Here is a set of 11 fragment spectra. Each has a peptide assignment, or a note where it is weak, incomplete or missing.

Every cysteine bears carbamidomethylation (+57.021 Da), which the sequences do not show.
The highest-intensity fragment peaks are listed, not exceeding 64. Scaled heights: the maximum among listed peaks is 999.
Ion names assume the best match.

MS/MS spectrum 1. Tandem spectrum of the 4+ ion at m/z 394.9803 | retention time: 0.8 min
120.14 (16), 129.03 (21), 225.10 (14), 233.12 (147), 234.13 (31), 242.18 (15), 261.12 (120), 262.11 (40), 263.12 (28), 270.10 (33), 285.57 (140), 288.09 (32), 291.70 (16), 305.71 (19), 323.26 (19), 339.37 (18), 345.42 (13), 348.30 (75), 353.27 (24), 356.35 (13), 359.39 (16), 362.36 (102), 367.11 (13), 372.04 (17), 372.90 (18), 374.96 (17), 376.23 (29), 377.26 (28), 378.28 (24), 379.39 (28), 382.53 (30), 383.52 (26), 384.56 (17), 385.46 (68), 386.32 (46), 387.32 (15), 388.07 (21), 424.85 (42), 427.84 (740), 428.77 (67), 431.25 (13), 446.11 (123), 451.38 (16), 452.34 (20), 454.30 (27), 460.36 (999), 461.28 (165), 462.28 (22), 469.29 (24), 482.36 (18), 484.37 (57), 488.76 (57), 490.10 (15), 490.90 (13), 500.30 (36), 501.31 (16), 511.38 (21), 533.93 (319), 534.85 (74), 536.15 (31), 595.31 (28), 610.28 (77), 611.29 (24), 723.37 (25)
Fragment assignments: 285.57 -> y7(3+) | 362.36 -> b7(2+) | 427.84 -> y7(2+) | 446.11 -> y12(3+) | 484.37 -> y8(2+) | 511.38 -> b5 | 533.93 -> y9(2+) | 610.28 -> b6 | 611.29 -> b6 isotope
Rank 1: LKPGDVLPIEKPDR
Match confidence: firm
Also possible: none found
Theoretical neutral mass: 1575.8984 Da
Bonds covered: 4 of 13
Stretches of unproven order: L1-K2, P3-D5, P8-R14

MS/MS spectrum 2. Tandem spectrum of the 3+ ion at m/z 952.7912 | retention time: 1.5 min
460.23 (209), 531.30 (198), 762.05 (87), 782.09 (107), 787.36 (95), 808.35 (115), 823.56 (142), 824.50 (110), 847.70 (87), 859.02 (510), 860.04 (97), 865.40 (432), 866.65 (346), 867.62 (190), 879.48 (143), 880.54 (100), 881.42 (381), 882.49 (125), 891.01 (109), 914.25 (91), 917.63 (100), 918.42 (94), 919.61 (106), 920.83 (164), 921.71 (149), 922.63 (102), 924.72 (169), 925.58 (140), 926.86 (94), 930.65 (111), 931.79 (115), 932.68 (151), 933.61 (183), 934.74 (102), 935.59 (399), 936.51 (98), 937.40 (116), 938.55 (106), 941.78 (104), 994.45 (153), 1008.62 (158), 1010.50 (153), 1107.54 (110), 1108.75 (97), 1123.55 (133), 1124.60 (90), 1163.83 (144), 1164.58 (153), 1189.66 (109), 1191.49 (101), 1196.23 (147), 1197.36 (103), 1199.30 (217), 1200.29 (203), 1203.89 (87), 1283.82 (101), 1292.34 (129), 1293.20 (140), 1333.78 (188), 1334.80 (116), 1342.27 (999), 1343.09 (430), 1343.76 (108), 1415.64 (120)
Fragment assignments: 460.23 -> y4 or b5 | 531.30 -> y5 or b6 | 808.35 -> y7 | 865.40 -> y8 | 866.65 -> b18-H2O(2+) | 914.25 -> y17(2+) | 994.45 -> y9 | 1107.54 -> y10 | 1163.83 -> y22(2+) or b23(2+) | 1199.30 -> y23(2+) or b24(2+) | 1292.34 -> b26(2+)
Rank 1: AAFVAAQEGNASEALFTAIEGNYADAVR
Match confidence: good
Also possible: none found
Theoretical neutral mass: 2855.3726 Da
Bonds covered: 6 of 27
Stretches of unproven order: A1-A11, S12-A18, N22-A26, V27-R28

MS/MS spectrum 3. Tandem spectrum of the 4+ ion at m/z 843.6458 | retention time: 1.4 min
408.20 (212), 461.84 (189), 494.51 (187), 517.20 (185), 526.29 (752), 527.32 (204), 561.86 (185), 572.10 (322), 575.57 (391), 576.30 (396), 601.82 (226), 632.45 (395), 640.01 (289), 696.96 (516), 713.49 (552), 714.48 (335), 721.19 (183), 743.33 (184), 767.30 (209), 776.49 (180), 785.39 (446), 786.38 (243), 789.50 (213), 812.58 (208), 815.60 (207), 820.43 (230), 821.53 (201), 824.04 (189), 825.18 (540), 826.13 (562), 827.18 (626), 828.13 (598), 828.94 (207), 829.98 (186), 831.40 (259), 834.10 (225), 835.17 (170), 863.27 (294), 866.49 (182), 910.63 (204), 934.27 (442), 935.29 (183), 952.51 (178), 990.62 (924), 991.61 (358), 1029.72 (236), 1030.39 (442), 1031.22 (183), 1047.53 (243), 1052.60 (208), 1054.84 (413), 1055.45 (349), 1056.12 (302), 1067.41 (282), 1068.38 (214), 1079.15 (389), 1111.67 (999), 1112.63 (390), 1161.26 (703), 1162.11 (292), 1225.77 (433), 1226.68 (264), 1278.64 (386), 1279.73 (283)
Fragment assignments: 461.84 -> b9(2+) | 526.29 -> b10(2+) | 572.10 -> b5 | 632.45 -> b12(2+) | 696.96 -> b13(2+) | 767.30 -> b8-H2O | 776.49 -> y12(2+) | 785.39 -> b8 | 786.38 -> b8 isotope | 789.50 -> b15(2+) | 820.43 -> y6-NH3 | 825.18 -> b16(2+) | 866.49 -> b17-H2O(2+) | 934.27 -> y25(3+) | 952.51 -> y7 | 990.62 -> y17(2+) | 1054.84 -> y18(2+) | 1067.41 -> y8 | 1068.38 -> y8 isotope | 1079.15 -> y29(3+) | 1111.67 -> y19(2+) | 1161.26 -> y20(2+) | 1225.77 -> y21(2+)
Rank 1: HM(ox)TADAAAHEVIEGQATALEELDDEYLKER
Match confidence: firm
Also possible: none found
Theoretical neutral mass: 3370.5623 Da
Bonds covered: 13 of 29
Stretches of unproven order: M2-D5, G14-Q15, T17-A18, L19-L22, D24-R30

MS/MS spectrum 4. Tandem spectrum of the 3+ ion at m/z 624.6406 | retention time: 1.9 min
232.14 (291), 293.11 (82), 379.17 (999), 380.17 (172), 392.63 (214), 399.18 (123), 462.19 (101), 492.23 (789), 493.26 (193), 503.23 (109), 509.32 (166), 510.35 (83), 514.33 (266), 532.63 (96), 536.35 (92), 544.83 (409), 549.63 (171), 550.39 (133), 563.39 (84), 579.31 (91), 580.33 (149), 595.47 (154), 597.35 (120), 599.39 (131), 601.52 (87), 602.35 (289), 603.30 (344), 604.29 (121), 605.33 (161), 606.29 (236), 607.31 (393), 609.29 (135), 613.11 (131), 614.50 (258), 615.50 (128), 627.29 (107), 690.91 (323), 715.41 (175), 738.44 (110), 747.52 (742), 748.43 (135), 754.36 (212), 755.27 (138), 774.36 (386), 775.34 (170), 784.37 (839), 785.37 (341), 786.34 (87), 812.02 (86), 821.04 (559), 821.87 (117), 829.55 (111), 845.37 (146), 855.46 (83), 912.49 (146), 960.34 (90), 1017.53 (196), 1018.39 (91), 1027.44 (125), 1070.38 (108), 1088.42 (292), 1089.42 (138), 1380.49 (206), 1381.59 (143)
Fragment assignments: 232.14 -> y2 | 379.17 -> y3 | 380.17 -> y3 isotope | 392.63 -> y6(2+) | 399.18 -> b4 | 492.23 -> y4 | 493.26 -> y4 isotope | 509.32 -> b10(2+) | 514.33 -> y9(2+) or b5 | 544.83 -> b11(2+) | 549.63 -> y10(2+) | 603.30 -> y5-H2O | 609.29 -> b6-H2O | 627.29 -> b6 | 690.91 -> b13(2+) | 738.44 -> b14-H2O(2+) | 747.52 -> b14(2+) | 774.36 -> b7 | 775.34 -> b7 isotope | 784.37 -> y6 | 785.37 -> y6 isotope | 812.02 -> b15-H2O(2+) | 821.04 -> b15(2+) | 829.55 -> y15(2+) | 845.37 -> b8 | 855.46 -> y7 | 912.49 -> y8 | 960.34 -> b9 | 1017.53 -> b10 | 1018.39 -> b10 isotope | 1027.44 -> y9 | 1088.42 -> b11 | 1089.42 -> b11 isotope | 1380.49 -> b13 | 1381.59 -> b13 isotope
Rank 1: VDAIDLFADGAYELFGR
Match confidence: firm
Also possible: none found
Theoretical neutral mass: 1870.9101 Da
Bonds covered: 11 of 16
Stretches of unproven order: V1-D2, A3-I4, D5-L6, Y12-E13, G16-R17

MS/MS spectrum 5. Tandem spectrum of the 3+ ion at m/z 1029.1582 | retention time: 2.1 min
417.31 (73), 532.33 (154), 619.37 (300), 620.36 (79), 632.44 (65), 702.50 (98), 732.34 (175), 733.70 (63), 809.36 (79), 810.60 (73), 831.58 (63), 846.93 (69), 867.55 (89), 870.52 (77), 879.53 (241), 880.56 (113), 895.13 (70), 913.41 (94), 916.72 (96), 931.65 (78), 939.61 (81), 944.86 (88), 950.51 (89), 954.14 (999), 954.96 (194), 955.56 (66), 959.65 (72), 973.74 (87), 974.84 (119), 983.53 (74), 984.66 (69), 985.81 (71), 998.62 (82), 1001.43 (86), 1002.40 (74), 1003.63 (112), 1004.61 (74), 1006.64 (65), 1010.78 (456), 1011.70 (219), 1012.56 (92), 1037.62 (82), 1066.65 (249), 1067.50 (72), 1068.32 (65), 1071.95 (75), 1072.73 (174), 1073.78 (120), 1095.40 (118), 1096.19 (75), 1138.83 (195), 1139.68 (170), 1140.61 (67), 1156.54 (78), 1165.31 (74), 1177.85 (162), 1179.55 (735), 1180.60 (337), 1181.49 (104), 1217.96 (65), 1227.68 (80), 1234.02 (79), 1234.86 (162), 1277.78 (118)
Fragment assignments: 417.31 -> y3 | 532.33 -> y4 | 619.37 -> y5 | 620.36 -> y5 isotope | 732.34 -> y6 | 879.53 -> y7 | 913.41 -> y17(2+) | 950.51 -> y8 | 974.84 -> b18(2+) | 1037.62 -> y9 | 1177.85 -> b22(2+) | 1277.78 -> b24(2+)
Rank 1: YQCDLISGLLPSDAADDLTSAFISDLER
Match confidence: good
Also possible: none found
Theoretical neutral mass: 3084.4598 Da
Bonds covered: 9 of 27
Stretches of unproven order: Y1-P11, S12-L18, L26-R28

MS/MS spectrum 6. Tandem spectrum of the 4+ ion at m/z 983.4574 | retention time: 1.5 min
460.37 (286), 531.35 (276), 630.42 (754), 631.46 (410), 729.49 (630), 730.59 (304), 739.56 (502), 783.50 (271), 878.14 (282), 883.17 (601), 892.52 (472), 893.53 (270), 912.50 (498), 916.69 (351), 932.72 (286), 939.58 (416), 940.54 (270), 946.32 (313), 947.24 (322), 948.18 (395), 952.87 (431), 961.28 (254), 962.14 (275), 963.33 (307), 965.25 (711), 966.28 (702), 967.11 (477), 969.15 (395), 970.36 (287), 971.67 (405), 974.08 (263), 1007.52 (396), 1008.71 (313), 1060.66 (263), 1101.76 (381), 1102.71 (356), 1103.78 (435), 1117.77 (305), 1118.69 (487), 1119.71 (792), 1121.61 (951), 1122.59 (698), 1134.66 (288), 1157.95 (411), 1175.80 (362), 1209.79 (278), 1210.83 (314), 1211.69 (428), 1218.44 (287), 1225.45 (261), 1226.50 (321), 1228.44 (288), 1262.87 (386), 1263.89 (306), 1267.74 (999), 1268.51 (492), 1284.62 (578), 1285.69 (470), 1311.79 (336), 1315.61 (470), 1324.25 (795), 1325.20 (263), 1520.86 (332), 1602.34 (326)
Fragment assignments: 460.37 -> y4 | 531.35 -> y5 | 630.42 -> y6 | 631.46 -> y6 isotope | 729.49 -> y7 | 730.59 -> y7 isotope | 739.56 -> b14(2+) | 892.52 -> y8 | 893.53 -> y8 isotope | 1007.52 -> y9 | 1008.71 -> y9 isotope | 1060.66 -> b19(2+) | 1121.61 -> y10 | 1122.59 -> y10 isotope | 1210.83 -> b22(2+) | 1267.74 -> b23(2+) | 1284.62 -> y11 | 1285.69 -> y11 isotope | 1324.25 -> b24(2+)
Rank 1: TDHVPPGLSSDELESYNDYDNANLYNDYVVASLIK
Match confidence: good
Also possible: none found
Theoretical neutral mass: 3929.8119 Da
Bonds covered: 12 of 34
Stretches of unproven order: T1-E14, S15-Y19, D20-A22, S32-K35

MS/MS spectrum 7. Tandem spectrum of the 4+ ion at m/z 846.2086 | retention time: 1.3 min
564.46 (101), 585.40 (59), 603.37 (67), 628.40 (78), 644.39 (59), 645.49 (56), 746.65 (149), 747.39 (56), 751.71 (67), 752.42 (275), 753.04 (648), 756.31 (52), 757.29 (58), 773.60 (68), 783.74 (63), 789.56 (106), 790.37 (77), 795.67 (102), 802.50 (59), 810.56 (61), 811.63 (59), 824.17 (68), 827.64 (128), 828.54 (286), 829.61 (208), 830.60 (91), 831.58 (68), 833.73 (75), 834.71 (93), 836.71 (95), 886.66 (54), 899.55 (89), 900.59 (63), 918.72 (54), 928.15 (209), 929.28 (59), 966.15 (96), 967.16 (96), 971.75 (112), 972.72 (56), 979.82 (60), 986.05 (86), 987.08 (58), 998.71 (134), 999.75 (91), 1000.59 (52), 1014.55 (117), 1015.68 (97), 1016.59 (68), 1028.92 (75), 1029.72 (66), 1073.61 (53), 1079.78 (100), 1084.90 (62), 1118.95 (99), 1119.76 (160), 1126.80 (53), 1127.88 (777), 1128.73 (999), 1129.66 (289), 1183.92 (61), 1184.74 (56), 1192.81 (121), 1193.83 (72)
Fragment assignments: 564.46 -> b11(2+) | 628.40 -> b6 | 795.67 -> y23(3+) | 810.56 -> b8-H2O | 828.54 -> b8 | 899.55 -> b9 | 900.59 -> b9 isotope | 928.15 -> y18(2+) | 971.75 -> y19(2+) | 998.71 -> b10 | 999.75 -> b10 isotope | 1079.78 -> y21(2+) | 1127.88 -> b11 or y22(2+) | 1192.81 -> y23(2+)
Rank 1: GKTDLITVAVEPTDSPVIAQALAGEEIKPGPHK
Match confidence: tentative
Also possible: GKTDLITVAVEPTDSPVIAQALAGEELKPGPHK, tentative
The I/L forms fit the peaks equally well.

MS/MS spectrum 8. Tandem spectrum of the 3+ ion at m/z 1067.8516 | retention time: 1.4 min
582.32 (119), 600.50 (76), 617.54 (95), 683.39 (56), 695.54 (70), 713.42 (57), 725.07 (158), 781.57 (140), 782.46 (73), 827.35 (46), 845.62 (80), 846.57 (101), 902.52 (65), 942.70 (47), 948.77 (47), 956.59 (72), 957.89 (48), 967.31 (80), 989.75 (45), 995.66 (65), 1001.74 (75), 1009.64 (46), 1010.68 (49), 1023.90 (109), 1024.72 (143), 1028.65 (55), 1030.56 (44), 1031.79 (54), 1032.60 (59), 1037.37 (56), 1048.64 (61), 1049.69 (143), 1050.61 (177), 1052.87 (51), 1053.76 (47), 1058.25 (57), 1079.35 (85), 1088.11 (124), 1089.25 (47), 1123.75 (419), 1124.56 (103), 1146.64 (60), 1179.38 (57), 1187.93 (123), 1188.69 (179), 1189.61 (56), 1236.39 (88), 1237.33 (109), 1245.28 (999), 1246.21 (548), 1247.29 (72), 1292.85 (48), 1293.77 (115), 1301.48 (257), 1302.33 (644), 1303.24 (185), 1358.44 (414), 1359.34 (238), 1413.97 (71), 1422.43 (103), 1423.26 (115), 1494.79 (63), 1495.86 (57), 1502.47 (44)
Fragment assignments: 582.32 -> b6-H2O | 600.50 -> b6 | 617.54 -> y11(2+) | 725.07 -> y13(2+) | 781.57 -> y14(2+) | 845.62 -> y7 | 902.52 -> y16(2+) | 956.59 -> b9 | 1023.90 -> y18(2+) | 1088.11 -> y19(2+) | 1123.75 -> y20(2+) | 1187.93 -> y21(2+) | 1236.39 -> b23(2+) or y22-H2O(2+) | 1245.28 -> y22(2+) | 1301.48 -> y23(2+) | 1358.44 -> y24(2+) | 1422.43 -> y25(2+)
Rank 1: SLSAQLINEAQNELELSQGSEDNEGIKER
Match confidence: firm
Also possible: none found
Theoretical neutral mass: 3200.5433 Da
Bonds covered: 13 of 28
Stretches of unproven order: S1-A4, N12-E13, L14-E15, S17-Q18, G19-D22, N23-R29

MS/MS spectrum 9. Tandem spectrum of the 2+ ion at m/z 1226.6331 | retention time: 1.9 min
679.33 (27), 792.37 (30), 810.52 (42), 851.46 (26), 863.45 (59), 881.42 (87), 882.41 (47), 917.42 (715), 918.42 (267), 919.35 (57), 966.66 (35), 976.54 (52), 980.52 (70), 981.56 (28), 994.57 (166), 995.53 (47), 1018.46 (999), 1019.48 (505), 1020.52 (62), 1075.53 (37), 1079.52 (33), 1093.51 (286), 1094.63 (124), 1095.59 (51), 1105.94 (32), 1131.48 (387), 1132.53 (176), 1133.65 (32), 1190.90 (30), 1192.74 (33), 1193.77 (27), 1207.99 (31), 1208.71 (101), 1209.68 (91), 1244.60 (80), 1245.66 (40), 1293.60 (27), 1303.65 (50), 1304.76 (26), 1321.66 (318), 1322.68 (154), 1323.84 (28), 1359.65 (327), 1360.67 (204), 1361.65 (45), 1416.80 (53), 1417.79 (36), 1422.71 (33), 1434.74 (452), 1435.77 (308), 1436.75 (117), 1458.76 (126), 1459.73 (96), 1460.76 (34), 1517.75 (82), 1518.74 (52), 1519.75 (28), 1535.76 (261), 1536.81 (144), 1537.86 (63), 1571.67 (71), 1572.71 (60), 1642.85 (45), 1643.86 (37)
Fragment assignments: 679.33 -> b6-H2O | 792.37 -> b7-H2O | 810.52 -> b7 | 863.45 -> b8-H2O | 881.42 -> b8 | 882.41 -> b8 isotope | 917.42 -> y8 | 918.42 -> y8 isotope | 966.66 -> a9 | 976.54 -> b9-H2O | 994.57 -> b9 | 995.53 -> b9 isotope | 1018.46 -> y9 | 1019.48 -> y9 isotope | 1075.53 -> b10-H2O | 1093.51 -> b10 | 1094.63 -> b10 isotope | 1131.48 -> y10 | 1132.53 -> y10 isotope | 1208.71 -> b11 | 1209.68 -> b11 isotope | 1244.60 -> y11 | 1245.66 -> y11 isotope | 1303.65 -> b12-H2O | 1304.76 -> b12-H2O isotope | 1321.66 -> b12 | 1322.68 -> b12 isotope | 1359.65 -> y12 | 1360.67 -> y12 isotope | 1416.80 -> b13-H2O | 1417.79 -> b13-H2O isotope | 1434.74 -> b13 | 1435.77 -> b13 isotope | 1458.76 -> y13 | 1459.73 -> y13 isotope | 1517.75 -> b14-H2O | 1518.74 -> b14-H2O isotope | 1535.76 -> b14 | 1536.81 -> b14 isotope | 1642.85 -> y15 | 1643.86 -> y15 isotope
Rank 1: ELPDELLALVDIITPNETEAEK
Match confidence: good
Also possible: none found
Theoretical neutral mass: 2451.2632 Da
Bonds covered: 8 of 21
Stretches of unproven order: E1-L7, P15-K22

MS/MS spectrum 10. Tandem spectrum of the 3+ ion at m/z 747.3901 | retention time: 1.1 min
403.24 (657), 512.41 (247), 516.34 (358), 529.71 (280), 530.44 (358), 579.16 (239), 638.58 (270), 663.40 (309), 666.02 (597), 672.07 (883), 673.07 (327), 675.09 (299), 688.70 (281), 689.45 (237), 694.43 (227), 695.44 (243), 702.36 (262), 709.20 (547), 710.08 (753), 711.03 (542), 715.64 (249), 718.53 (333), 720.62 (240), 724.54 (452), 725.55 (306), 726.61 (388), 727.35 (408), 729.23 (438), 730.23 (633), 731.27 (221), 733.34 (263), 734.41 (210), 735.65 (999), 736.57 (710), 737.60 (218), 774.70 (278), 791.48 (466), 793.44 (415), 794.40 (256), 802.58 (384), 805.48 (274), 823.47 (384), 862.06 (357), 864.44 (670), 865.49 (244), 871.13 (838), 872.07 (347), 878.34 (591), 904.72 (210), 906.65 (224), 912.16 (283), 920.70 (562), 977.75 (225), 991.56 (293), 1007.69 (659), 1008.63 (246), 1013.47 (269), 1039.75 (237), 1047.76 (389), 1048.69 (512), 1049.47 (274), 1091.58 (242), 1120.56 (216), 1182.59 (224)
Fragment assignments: 638.58 -> y18(3+) | 672.07 -> y19(3+) | 709.20 -> y13(2+) | 724.54 -> b14(2+) | 793.44 -> y7 | 794.40 -> y7 isotope | 802.58 -> y15(2+) | 805.48 -> b8-H2O | 823.47 -> b8 | 864.44 -> y8 | 865.49 -> y8 isotope | 871.13 -> y16(2+) | 906.65 -> y17(2+) | 1007.69 -> y19(2+) | 1047.76 -> b20(2+) | 1182.59 -> b11
Rank 1: LLTTAHSVPFDGHATLFVADK
Match confidence: firm
Also possible: none found
Theoretical neutral mass: 2239.1637 Da
Bonds covered: 10 of 20
Stretches of unproven order: S7-V8, P9-D11, G12-H13, T15-D20

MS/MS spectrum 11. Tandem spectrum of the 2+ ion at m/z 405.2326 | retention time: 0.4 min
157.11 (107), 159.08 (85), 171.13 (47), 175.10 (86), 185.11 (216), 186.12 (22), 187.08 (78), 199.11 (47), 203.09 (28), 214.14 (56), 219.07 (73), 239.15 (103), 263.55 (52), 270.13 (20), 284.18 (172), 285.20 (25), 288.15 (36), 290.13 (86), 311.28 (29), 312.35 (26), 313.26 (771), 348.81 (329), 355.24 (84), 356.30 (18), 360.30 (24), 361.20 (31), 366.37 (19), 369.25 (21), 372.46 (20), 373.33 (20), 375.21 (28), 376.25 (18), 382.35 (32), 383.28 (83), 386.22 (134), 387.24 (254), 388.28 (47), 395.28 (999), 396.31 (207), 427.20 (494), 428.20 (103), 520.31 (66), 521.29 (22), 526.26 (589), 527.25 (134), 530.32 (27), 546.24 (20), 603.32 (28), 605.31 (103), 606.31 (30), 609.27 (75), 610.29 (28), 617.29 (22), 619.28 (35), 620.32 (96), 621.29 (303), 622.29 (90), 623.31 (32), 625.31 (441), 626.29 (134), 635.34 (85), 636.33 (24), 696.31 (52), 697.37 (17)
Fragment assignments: 157.11 -> a2 or y1-H2O | 175.10 -> y1 | 185.11 -> b2 | 284.18 -> b3 | 290.13 -> y2 | 313.26 -> y5(2+) | 348.81 -> y6(2+) | 355.24 -> a4 | 383.28 -> b4 | 427.20 -> y3 | 428.20 -> y3 isotope | 520.31 -> b5 | 521.29 -> b5 isotope | 526.26 -> y4 | 527.25 -> y4 isotope | 617.29 -> b6-H2O | 625.31 -> y5 | 626.29 -> y5 isotope | 635.34 -> b6 | 636.33 -> b6 isotope | 696.31 -> y6 | 697.37 -> y6 isotope
Rank 1: LAVVHDR
Match confidence: firm
Also possible: none found
Theoretical neutral mass: 808.4555 Da
Bonds covered: 6 of 6
Stretches of unproven order: none

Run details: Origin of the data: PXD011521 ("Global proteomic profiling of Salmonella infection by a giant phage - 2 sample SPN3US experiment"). Peptides were generated by digestion with trypsin. The instrument used was LTQ Orbitrap Velos. Fragments were measured at unit resolution, so match them within 0.5 m/z.